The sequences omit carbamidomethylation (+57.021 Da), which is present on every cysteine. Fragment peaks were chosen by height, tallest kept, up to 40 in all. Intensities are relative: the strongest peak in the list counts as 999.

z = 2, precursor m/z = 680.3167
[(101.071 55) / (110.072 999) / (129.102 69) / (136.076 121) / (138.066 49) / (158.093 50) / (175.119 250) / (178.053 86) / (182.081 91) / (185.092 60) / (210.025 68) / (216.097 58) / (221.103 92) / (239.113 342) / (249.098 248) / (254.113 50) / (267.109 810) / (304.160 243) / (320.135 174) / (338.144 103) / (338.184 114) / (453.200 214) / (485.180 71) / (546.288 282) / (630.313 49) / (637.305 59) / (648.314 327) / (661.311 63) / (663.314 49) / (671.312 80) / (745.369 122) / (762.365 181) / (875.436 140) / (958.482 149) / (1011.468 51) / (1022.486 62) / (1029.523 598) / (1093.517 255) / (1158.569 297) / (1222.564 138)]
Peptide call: HEAM(+15.99)ITDLEER (0.99)
Monoisotopic mass: 1358.6136 Da
Intensity explained: 80%
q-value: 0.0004
Measured neutral mass: 1358.619 Da
Peaks accounted for:
mz,ion
175.119,y1
304.160,y2
546.288,y4
661.311,y5
762.365,y6
875.436,y7
1022.486,y8
1093.517,y9
1222.564,y10
267.109,b2
338.144,b3
485.180,b4
158.093,y1-NH3
958.482,y8-CH4SO
1029.523,y9-CH4SO
1158.569,y10-CH4SO
249.098,b2-H2O
320.135,b3-H2O
239.113,a2
648.314,precursor-CH4SO++
671.312,precursor-H2O++
110.072,Imm-H

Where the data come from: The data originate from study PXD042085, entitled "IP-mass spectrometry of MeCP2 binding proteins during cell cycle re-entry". Species: Mus musculus. Recorded for this sample: strain: NIH3T3; material: cells; time: 9 hours. Digestion was done with trypsin. Source instrument: Q Exactive.